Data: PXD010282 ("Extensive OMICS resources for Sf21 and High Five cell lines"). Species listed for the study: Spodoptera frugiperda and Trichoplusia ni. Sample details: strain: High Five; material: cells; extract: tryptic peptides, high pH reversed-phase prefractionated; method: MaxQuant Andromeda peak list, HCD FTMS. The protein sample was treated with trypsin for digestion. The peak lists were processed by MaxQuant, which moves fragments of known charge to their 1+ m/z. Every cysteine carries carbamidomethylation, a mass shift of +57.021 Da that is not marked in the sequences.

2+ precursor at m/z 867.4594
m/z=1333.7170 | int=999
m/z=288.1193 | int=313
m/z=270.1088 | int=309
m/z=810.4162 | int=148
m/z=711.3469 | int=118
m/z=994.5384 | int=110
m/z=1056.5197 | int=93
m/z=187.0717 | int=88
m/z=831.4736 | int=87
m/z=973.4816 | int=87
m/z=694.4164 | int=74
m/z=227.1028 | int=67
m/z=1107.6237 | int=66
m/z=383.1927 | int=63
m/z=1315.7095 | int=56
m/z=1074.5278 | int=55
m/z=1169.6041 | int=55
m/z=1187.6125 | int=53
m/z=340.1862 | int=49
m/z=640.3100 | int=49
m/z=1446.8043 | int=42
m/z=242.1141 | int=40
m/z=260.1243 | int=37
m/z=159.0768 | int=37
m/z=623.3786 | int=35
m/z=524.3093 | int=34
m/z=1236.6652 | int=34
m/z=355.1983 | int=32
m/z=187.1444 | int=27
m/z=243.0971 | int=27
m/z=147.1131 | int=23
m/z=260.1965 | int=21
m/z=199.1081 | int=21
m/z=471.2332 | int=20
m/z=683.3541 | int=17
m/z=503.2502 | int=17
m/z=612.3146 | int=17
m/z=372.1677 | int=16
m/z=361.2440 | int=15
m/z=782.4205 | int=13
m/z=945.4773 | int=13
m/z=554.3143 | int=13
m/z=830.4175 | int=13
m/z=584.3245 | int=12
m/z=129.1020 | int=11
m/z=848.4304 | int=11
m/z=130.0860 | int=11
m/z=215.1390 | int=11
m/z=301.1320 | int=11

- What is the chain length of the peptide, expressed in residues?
  The peptide has 15 residues.

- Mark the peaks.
  147.1131 y1 +K, 260.1965 y2 +L, 361.2440 y3 +T, 524.3093 y4 +Y, 623.3786 y5 +V, 694.4164 y6 +A, 831.4736 y7 +H, 994.5384 y8 +Y, 1107.6237 y9 +I, 554.3143 y9++, 1236.6652 y10 +E, 1333.7170 y11 +P, 1446.8043 y12 +I, 187.0717 b2 +DA, 288.1193 b3 +T, 129.1020 y1-H2O, 130.0860 y1-NH3, 1315.7095 y11-H2O, 270.1088 b3-H2O, 383.1927 b4-H2O, 159.0768 a2, 260.1243 a3, 187.1444 int(TI-CO), 199.1081 int(PE-CO), 215.1390 int(TI), 227.1028 int(PE), 301.1320 int(YH), 340.1862 int(IPE), 372.1677 int(YHA), 471.2332 int(YHAV), 503.2502 int(PEIY), 640.3100 int(PEIYH), 711.3469 int(PEIYHA)

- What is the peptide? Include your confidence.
  1) DATIPEIYHAVYTLK	firm

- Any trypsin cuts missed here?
  No missed cleavages.

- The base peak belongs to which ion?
  The peak at m/z 1333.7170 comes from y11, that is, the last 11 residues (PEIYHAVYTLK), charge 1+.

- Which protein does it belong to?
  Dolichyl-diphosphooligosaccharide--protein glycosyltransferase subunit 2 (LOC113496346, A0A7E5VSK8, Trichoplusia ni), residues 111 to 125.

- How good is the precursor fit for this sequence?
  With a calculated m/z of 867.4591, the error comes to +0.4 ppm.